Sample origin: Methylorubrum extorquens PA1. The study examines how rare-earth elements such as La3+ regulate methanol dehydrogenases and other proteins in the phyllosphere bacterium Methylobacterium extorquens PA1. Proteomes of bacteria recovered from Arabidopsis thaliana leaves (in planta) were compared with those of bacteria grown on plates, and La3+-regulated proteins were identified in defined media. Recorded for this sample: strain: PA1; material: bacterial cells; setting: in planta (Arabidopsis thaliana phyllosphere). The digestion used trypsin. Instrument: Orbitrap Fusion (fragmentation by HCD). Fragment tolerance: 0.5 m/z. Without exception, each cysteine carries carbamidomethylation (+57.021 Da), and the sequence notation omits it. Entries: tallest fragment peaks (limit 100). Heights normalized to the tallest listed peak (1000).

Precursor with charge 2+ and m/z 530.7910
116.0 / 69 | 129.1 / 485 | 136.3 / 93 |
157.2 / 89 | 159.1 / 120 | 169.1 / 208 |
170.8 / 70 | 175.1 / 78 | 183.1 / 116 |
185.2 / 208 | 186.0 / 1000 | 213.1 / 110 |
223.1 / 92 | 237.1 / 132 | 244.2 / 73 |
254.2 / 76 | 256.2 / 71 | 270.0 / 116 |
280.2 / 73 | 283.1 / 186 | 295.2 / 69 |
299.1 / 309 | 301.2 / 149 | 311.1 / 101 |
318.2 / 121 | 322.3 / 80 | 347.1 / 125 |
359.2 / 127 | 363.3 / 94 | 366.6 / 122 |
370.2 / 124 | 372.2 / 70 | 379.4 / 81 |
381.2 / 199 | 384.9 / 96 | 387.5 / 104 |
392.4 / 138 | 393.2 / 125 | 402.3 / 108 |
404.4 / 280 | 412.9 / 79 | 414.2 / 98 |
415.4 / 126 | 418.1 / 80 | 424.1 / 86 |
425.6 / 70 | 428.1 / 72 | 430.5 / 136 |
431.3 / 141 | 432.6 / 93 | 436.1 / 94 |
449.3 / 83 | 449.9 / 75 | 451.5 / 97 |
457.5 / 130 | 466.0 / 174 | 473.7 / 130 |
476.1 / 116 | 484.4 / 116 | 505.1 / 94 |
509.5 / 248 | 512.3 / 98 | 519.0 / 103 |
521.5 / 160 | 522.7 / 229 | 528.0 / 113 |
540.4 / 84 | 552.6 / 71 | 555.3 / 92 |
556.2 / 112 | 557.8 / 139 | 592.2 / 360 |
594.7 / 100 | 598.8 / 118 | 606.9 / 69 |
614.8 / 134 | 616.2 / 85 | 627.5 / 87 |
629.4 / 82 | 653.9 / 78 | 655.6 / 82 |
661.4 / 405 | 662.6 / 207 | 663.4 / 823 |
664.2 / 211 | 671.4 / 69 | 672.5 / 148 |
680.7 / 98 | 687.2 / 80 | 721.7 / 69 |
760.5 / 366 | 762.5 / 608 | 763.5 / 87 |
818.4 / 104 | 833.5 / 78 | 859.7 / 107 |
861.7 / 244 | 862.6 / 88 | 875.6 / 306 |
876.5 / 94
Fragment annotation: 157.2 y1-H2O; 169.1 b2-NH3; 175.1 y1; 186.0 b2; 299.1 b3; 370.2 a4; 381.2 b4-NH3; 404.4 y4; 505.1 y5; 556.2 b6; 592.2 y6; 663.4 y7; 664.2 y7 13C; 762.5 y8; 763.5 y8 13C; 875.6 y9; 876.5 y9 13C
Call: GQLVASTASAR
ID confidence: 99%
Calculated monoisotopic mass: 1059.5673 Da | Error: +0.2 ppm | Backbone bonds with an ion: 7 of 10 | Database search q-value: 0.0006 | Observed mass: 1059.567 Da | Residues the ladder does not order: G1-Q2, A8-A10